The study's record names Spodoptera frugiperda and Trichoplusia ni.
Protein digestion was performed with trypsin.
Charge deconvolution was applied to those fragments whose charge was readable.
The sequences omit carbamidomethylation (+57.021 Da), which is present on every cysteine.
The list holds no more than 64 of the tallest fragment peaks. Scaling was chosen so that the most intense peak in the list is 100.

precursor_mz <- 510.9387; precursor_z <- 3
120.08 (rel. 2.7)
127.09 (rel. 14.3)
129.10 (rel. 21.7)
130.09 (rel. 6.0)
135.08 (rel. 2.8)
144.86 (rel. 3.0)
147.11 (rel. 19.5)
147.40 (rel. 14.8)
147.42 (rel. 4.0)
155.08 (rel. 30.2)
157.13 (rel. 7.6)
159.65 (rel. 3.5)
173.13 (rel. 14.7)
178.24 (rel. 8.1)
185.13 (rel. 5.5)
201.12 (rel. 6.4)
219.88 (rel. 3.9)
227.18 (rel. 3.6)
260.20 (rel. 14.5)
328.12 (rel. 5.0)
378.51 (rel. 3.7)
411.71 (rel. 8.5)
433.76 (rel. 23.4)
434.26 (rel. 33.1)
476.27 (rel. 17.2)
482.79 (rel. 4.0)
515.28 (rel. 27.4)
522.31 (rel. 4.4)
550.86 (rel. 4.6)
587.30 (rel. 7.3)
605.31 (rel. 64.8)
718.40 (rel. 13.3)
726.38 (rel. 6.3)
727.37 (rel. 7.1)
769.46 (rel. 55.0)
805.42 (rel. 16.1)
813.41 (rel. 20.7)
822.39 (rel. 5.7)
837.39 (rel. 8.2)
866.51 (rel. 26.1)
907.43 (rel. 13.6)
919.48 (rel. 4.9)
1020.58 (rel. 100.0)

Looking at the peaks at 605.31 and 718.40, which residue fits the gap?
Gap: 113.09 | Match: leucine or isoleucine (L/I) | Residue mass: 113.08

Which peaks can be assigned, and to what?
y5	605.31
b5	515.28
y1-H2O	129.10
b8	813.41
y1	147.11
y4	476.27
y7	805.42
y2	260.20
y6	718.40
y5-H2O	587.30
b7	726.38
y1-NH3	130.09
y8	919.48

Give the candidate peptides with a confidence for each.
KLGSEPNSIESEIK
Match confidence: very strong, 99%
Runners-up: none

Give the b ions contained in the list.
b5, b7 and b8.

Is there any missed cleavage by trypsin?
1 altogether: after K1.